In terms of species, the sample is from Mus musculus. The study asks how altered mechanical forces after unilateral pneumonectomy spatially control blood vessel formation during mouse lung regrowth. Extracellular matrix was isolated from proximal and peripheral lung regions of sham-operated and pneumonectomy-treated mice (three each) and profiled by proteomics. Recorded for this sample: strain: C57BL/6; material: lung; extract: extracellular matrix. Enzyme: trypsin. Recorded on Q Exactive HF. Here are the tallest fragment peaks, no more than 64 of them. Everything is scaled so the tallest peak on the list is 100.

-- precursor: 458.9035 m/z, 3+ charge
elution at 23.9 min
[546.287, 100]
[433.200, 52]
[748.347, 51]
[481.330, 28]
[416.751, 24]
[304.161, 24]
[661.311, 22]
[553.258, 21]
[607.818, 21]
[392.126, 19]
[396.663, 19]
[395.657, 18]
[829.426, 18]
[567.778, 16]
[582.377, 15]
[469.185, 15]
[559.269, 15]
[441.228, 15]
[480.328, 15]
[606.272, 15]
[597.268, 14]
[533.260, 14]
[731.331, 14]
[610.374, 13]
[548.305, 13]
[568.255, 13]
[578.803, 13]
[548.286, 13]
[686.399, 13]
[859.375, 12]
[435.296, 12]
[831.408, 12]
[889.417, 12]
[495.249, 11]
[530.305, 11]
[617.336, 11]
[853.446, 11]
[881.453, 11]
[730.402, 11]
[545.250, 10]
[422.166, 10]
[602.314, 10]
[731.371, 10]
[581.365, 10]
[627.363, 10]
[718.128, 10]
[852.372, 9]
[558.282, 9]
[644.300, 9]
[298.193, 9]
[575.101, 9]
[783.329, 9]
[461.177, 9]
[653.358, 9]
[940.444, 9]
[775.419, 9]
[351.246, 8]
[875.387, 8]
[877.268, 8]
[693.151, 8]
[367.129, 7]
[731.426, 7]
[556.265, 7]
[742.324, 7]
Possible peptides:
1. LRPLM(+15.99)SDLEER - 99%
Formula: C57H99N17O20S
Calculated mass: 1373.6973 Da
Matched intensity: 32%
Precursor neutral mass: 1373.689 Da
Order not shown by the fragments: L1-R2, P3-L4, E10-R11
Fragment assignments: y4 at 546.287; y3 at 433.200; y6 at 748.347; y2 at 304.161; y5 at 661.311; y9(2+) at 553.258; b7 at 829.426; b4 at 480.328; b5 at 627.363